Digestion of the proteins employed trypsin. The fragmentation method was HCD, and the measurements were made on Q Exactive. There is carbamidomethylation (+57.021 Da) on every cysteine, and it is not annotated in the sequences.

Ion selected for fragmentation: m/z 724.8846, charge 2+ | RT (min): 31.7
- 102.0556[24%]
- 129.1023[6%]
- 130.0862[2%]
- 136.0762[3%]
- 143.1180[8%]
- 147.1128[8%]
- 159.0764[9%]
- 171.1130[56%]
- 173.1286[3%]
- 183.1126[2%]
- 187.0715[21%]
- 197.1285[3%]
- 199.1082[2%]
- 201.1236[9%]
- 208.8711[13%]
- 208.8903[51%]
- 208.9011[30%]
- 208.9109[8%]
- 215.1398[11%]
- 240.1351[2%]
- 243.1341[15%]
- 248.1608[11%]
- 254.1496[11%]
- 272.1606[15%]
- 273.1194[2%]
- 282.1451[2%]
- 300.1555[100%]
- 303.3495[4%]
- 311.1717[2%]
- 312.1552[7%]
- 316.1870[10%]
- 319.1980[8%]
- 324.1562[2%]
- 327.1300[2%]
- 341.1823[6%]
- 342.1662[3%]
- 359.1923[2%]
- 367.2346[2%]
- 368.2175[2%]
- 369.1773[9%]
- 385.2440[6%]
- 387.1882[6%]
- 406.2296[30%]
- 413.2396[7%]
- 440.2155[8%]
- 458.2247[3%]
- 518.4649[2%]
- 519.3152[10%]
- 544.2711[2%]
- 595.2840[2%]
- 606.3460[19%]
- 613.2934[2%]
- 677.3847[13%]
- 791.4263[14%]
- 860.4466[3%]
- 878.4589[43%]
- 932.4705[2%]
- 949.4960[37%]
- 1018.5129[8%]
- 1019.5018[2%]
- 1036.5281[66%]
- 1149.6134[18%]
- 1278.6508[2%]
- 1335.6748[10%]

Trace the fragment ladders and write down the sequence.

For the precursor at m/z 724.8846 in charge state 2+, the neutral mass is 1447.755 Da.

The y ions, taken from the C-terminus, build up from water plus a proton (19.018):
y1 147.1128: +128.0950 = K
y2 248.1608: +101.0480 = T
y3 319.1980: +71.0372 = A
y4 406.2296: +87.0316 = S
y5 519.3152: +113.0856 = L/I
y6 606.3460: +87.0308 = S
y7 677.3847: +71.0387 = A
y8 791.4263: +114.0416 = N
y9 878.4589: +87.0326 = S
y10 949.4960: +71.0371 = A
y11 1036.5281: +87.0321 = S
y12 1149.6134: +113.0853 = L/I
y13 1278.6508: +129.0374 = E
y14 1335.6748: +57.0240 = G
From the end of the y ladder to the whole peptide (MH+): 113.09 = L/I

Series: b; read from: N-terminus; start: a proton (1.007):
b2 171.1130: +170.1057 = perhaps A + V, or G + L/I (order unknown)
b3 300.1555: +129.0425 = E
b4 413.2396: +113.0841 = L/I

The matched peptide is IGELSASNASLSATK, calculated mass 1447.752 Da. The ladders do not distinguish L from I.

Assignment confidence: 99%
Annotation:
mz,ion
147.11,y1
248.16,y2
319.20,y3
406.23,y4
519.32,y5
606.35,y6
677.38,y7
791.43,y8
878.46,y9
949.50,y10
1036.53,y11
1149.61,y12
1278.65,y13
1335.67,y14
171.11,b2
300.16,b3
413.24,b4
129.10,y1-H2O
130.09,y1-NH3
860.45,y9-H2O
932.47,y10-NH3
1018.51,y11-H2O
1019.50,y11-NH3
282.15,b3-H2O
143.12,a2
272.16,a3
385.24,a4
159.08,SA internal
173.13,LS-CO internal
183.11,LS-H2O internal
187.07,GE internal
201.12,LS internal
215.14,EL-CO internal
243.13,EL internal
273.12,ASN internal
359.19,LSAS internal
387.19,GELS internal
102.06,Imm-E